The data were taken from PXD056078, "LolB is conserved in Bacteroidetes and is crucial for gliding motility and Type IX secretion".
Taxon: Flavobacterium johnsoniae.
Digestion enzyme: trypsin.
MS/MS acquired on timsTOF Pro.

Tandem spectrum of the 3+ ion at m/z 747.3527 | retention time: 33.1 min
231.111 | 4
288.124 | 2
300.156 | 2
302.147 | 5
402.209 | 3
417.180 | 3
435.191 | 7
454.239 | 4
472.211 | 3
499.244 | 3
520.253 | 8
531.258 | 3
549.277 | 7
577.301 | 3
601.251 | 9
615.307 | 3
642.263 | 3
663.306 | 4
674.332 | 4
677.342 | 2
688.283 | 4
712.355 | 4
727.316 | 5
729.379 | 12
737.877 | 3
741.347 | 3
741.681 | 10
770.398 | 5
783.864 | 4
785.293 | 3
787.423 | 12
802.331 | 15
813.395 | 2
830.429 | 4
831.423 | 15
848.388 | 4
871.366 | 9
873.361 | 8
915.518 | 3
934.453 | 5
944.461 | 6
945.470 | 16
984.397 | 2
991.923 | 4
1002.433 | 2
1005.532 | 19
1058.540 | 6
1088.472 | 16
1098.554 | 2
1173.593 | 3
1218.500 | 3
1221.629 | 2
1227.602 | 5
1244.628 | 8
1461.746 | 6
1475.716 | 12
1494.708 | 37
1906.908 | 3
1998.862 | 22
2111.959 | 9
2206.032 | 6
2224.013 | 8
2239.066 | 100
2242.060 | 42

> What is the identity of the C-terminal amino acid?
Residue: arginine (R).

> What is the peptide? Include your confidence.
KLTDSEIFAFSQANSEHC(cam)R
P(correct): 99%
Not ruled out: none

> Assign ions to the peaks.
m/z 472.211: y3
m/z 601.251: y4
m/z 674.332: b6
m/z 688.283: y5
m/z 727.316: y12 2+
m/z 741.347: p-H2O 3+
m/z 741.681: p-NH3 3+
m/z 770.398: b7-NH3
m/z 783.864: y13 2+
m/z 785.293: y6-NH3
m/z 787.423: b7
m/z 802.331: y6
m/z 848.388: y14 2+
m/z 873.361: y7
m/z 944.461: b17-H2O 2+
m/z 984.397: y8-NH3
m/z 1005.532: b9
m/z 1088.472: y9
m/z 1218.500: y10-NH3
m/z 1221.629: b11-H2O
m/z 1998.862: y17
m/z 2111.959: y18

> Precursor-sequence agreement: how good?
The error is +1.6 ppm, given a calculated m/z of 747.3515.

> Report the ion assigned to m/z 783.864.
m/z 783.864 = y13 2+; the last 13 residues (IFAFSQANSEHCR), charge 2+.